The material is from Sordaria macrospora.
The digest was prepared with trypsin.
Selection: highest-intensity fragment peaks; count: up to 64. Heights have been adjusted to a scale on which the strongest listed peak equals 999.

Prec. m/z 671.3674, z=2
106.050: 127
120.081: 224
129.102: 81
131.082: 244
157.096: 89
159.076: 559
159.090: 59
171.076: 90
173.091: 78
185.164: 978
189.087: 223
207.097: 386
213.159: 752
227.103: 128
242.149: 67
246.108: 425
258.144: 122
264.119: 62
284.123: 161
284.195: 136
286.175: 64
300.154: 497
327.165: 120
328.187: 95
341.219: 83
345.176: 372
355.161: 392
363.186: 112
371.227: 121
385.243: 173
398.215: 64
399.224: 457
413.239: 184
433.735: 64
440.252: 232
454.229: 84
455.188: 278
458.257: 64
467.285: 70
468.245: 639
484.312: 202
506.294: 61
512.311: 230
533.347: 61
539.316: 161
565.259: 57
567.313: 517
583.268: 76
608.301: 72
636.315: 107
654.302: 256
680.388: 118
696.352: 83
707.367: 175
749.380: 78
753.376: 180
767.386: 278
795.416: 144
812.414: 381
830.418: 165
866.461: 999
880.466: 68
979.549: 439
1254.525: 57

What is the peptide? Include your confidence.
VLADLPEGAIVGTS
Confidence: 99%

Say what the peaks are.
106.050 y1; 129.102 internal-VG-CO; 131.082 internal-GT-CO; 157.096 internal-VG; 159.076 internal-GT; 185.164 a2; 189.087 y2-H2O; 207.097 y2; 213.159 b2; 227.103 internal-PE; 242.149 internal-GAI; 246.108 y3-H2O; 258.144 internal-VGT; 264.119 y3; 284.123 internal-PEG; 284.195 b3; 300.154 internal-LAD; 341.219 internal-GAIV; 345.176 y4-H2O; 355.161 internal-PEGA; 363.186 y4; 371.227 a4; 399.224 b4; 413.239 internal-LADL; 458.257 y5-H2O; 468.245 internal-PEGAI; 484.312 a5; 512.311 b5; 567.313 internal-PEGAIV; 795.416 b8; 812.414 y9-H2O; 830.418 y9; 866.461 b9; 979.549 b10

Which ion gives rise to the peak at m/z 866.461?
Peak at m/z 866.461, assigned b9: the first 9 residues (VLADLPEGA), charge 1+.

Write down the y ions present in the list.
y1, y2, y3, y4 and y9.

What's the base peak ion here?
The peak at m/z 866.461 comes from b9, that is, the first 9 residues (VLADLPEGA), charge 1+.